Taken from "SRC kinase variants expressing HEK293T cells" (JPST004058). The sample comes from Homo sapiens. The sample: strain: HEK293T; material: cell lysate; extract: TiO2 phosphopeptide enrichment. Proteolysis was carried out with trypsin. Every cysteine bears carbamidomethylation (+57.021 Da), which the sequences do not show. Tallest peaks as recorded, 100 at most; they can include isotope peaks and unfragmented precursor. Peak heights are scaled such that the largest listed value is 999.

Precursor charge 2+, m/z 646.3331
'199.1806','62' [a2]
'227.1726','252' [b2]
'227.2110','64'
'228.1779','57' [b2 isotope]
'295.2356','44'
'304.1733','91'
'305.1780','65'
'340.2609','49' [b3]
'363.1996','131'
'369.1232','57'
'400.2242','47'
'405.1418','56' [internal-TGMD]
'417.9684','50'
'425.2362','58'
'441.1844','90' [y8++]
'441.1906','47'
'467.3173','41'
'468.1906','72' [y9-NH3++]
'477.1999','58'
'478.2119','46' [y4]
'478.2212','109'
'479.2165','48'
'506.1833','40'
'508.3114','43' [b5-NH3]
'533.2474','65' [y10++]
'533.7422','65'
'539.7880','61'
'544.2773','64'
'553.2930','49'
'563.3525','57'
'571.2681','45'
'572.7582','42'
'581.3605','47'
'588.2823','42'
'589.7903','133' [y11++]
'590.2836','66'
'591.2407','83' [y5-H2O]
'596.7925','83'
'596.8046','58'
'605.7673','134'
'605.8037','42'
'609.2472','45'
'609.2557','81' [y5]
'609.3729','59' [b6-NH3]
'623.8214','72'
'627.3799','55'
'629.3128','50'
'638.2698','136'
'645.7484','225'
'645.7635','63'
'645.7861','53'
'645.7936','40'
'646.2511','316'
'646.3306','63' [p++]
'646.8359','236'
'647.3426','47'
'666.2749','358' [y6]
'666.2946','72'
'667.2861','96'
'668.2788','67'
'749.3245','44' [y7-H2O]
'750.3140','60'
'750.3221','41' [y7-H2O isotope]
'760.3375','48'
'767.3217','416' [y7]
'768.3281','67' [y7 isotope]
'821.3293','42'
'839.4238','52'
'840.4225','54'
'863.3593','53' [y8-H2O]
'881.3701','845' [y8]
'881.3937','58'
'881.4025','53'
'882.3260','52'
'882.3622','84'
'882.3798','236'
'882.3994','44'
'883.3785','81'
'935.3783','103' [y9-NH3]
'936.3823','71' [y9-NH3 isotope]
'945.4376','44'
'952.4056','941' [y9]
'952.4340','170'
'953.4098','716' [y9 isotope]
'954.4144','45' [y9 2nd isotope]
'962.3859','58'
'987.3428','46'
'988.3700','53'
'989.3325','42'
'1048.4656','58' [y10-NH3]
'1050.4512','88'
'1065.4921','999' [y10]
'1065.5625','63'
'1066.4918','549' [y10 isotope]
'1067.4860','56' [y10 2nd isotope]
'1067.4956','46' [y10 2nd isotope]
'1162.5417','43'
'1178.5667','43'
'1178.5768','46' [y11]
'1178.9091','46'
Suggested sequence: ILIANTGMDTDK - very high, 99%
Modifications: none
Elemental formula: C54H94N14O20S
Precursor error: +2.1 ppm
Matched intensity: 57%
Bonds covered: 8 of 11
Species: Homo sapiens